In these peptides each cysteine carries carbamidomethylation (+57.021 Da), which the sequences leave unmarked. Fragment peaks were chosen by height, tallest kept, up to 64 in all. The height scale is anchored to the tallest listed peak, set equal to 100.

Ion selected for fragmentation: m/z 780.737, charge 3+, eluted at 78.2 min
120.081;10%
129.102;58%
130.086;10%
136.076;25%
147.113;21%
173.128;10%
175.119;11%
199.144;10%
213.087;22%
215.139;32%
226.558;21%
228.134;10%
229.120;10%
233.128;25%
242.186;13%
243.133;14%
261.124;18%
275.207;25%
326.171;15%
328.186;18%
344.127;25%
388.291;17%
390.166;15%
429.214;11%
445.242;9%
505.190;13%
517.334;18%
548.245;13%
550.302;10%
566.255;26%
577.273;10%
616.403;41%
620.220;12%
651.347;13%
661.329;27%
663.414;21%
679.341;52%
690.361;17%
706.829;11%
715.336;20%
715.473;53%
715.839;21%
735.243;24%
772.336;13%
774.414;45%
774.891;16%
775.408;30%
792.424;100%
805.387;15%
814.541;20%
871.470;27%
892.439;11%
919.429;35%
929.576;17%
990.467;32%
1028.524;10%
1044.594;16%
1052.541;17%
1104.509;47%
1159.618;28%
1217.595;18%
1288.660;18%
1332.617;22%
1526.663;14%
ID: ELADHILPYEDDDVVVEIKK
ID confidence: almost certain, 99%
PTMs: none
Matched intensity: 65%
Source protein: Dihydrolipoyl dehydrogenase (Ferpe_0825, H9UBP8)
Residues: 198-217
Taxon: Fervidobacterium pennivorans
Precursor neutral mass: 2339.189 Da
Peptide ends: one end was not made by the enzyme
Order not shown by the fragments: E1-L2, A3-H5
Peak annotations:
120.081;10% <?>
129.102;58% <y(1)-H2O+>
130.086;10% <y(1)-NH3+>
136.076;25% <imm. Y>
147.113;21% <y(1)+>
173.128;10% <?>
175.119;11% <?>
199.144;10% <internal VV>
213.087;22% <?>
215.139;32% <a(2)+>
226.558;21% <?>
228.134;10% <?>
229.120;10% <internal VE>
233.128;25% <internal PY-CO>
242.186;13% <internal IK>
243.133;14% <b(2)+>
261.124;18% <internal PY>
275.207;25% <y(2)+>
326.171;15% <?>
328.186;18% <internal VVE>
344.127;25% <?>
388.291;17% <y(3)+>
390.166;15% <internal PYE>
429.214;11% <?>
445.242;9% <b(8)++>
505.190;13% <internal PYED>
517.334;18% <y(4)+>
548.245;13% <b(5)-H2O+>
550.302;10% <?>
566.255;26% <b(5)+>
577.273;10% <?>
616.403;41% <y(5)+>
620.220;12% <internal PYEDD>
651.347;13% <a(6)+>
661.329;27% <b(6)-H2O+>
663.414;21% <?>
679.341;52% <b(6)+>
690.361;17% <?>
706.829;11% <?>
715.336;20% <?>
715.473;53% <y(6)+>
715.839;21% <?>
735.243;24% <internal PYEDDD>
772.336;13% <?>
774.414;45% <b(7)-H2O+>
774.891;16% <y(13)++>
775.408;30% <?>
792.424;100% <b(7)+>
805.387;15% <?>
814.541;20% <y(7)+>
871.470;27% <b(8)-H2O+>
892.439;11% <?>
919.429;35% <?>
929.576;17% <?>
990.467;32% <?>
1028.524;10% <?>
1044.594;16% <y(9)+>
1052.541;17% <b(9)+>
1104.509;47% <?>
1159.618;28% <y(10)+>
1217.595;18% <?>
1288.660;18% <y(11)+>
1332.617;22% <?>
1526.663;14% <b(13)+>

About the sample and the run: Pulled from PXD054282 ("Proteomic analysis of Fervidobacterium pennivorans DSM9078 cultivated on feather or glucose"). The sample was obtained from Fervidobacterium pennivorans DSM 9078. Conditions of this sample: strain: DSM 9078; genome: CP003260. Proteolytic enzyme: trypsin. Acquired on Orbitrap Exploris 480.